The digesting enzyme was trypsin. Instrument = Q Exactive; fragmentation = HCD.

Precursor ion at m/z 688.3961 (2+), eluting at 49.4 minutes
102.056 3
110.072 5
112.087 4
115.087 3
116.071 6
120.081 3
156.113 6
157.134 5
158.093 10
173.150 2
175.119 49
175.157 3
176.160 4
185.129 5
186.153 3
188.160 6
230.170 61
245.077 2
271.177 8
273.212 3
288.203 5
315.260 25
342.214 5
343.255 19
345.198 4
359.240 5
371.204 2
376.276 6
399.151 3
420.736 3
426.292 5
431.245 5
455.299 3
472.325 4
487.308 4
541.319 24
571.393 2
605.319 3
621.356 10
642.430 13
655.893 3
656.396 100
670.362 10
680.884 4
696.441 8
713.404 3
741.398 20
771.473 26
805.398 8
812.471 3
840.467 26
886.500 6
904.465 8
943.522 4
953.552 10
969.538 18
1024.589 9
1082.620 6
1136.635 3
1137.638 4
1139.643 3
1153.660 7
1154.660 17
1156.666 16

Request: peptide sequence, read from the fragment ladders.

Precursor neutral mass is 1374.778 Da (m/z 688.3961, charge state 2+).

Series: y; read from: C-terminus; start: water plus a proton (19.018):
y1 175.119: +156.101 = R
y2 288.203: +113.084 = L/I
y3 359.240: +71.037 = A
y4 472.325: +113.085 = L/I
y5 571.393: +99.068 = V
y6 642.430: +71.037 = A
y7 771.473: +129.043 = E
y8 886.500: +115.027 = D
Remainder from the last y ion to MH+: 489.28 = a gap (could be L/I + M(+15.99), or P + Y, after taking off the terminal +229.16, in either order)

Starting from a proton (1.007), the b series reads from the N-terminus:
b1 343.255: +342.248 = L/I with the terminal +229.16
b3 605.319: +262.064 = a gap (could be D + M(+15.99), or M + M, in either order)
b5 805.398: +200.079 = a gap (could be A + E, in either order)
b6 904.465: +99.067 = V

Across the two ladders, b 343.255 to the complement of y 886.500: 147.04 = M(+15.99)

The match is [TMT6plex]-LM[Oxidation]DEAVLALR (calculated mass 1374.774 Da). The masses do not tell L from I, so that choice is not read from the ladders.

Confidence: very high
Assignments: 102.056 [imm. E]; 112.087 [imm. R-NH3]; 158.093 [y1-NH3]; 175.119 [y1]; 230.170 [tag ion]; 271.177 [y2-NH3]; 288.203 [y2]; 315.260 [a1]; 342.214 [y3-NH3]; 343.255 [b1]; 359.240 [y3]; 426.292 [b2-CH4SO]; 455.299 [y4-NH3]; 472.325 [y4]; 541.319 [b3-CH4SO]; 571.393 [y5]; 605.319 [b3]; 642.430 [y6]; 656.396 [precursor-CH4SO++]; 670.362 [b4-CH4SO]; 741.398 [b5-CH4SO]; 771.473 [y7]; 805.398 [b5]; 840.467 [b6-CH4SO]; 886.500 [y8]; 904.465 [b6]; 953.552 [b7-CH4SO]; 969.538 [y9-CH4SO]; 1024.589 [b8-CH4SO]